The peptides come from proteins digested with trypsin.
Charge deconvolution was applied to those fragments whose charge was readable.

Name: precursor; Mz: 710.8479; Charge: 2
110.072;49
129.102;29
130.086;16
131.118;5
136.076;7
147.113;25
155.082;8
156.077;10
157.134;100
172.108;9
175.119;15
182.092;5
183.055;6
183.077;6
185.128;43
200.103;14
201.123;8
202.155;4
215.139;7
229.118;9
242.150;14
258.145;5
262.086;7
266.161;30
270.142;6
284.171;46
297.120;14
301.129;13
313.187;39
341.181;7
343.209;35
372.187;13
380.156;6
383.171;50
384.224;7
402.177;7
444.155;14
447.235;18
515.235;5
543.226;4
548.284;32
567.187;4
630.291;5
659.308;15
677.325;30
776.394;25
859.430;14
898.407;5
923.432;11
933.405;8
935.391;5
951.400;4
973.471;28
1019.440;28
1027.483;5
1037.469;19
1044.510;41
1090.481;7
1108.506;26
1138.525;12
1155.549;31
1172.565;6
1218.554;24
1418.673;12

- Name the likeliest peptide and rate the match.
  ALQANM(+15.99)VETYHK
Confidence: 99%

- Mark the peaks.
    110.072 imm H
  129.102 y1-18
  130.086 y1-17
  136.076 imm Y
  147.113 y1
  157.134 a2
  172.108 internal QA-28
  185.128 b2
  200.103 internal QA
  201.123 internal VE-28
  229.118 internal VE
  242.150 internal LQ
  262.086 internal NM(+15.99)
  266.161 y2-18
  284.171 y2
  301.129 internal YH
  313.187 b3
  384.224 b4
  402.177 internal TYH
  447.235 y3
  548.284 y4
  659.308 y5-18
  677.325 y5
  776.394 y6
  859.430 y7-64
  923.432 y7
  973.471 y8-64
  1037.469 y8
  1044.510 y9-64
  1108.506 y9
  1172.565 y10-64
  1218.554 y10-18

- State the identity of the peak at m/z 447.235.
  That peak, m/z 447.235, is y3: the last 3 residues (YHK), charge 1+.

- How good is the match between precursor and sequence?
  The calculated value is m/z 710.8481, and the resulting error is -0.3 ppm.

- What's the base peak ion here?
  For m/z 157.134, the assignment is a2: the first 2 residues (AL), charge 1+, minus CO.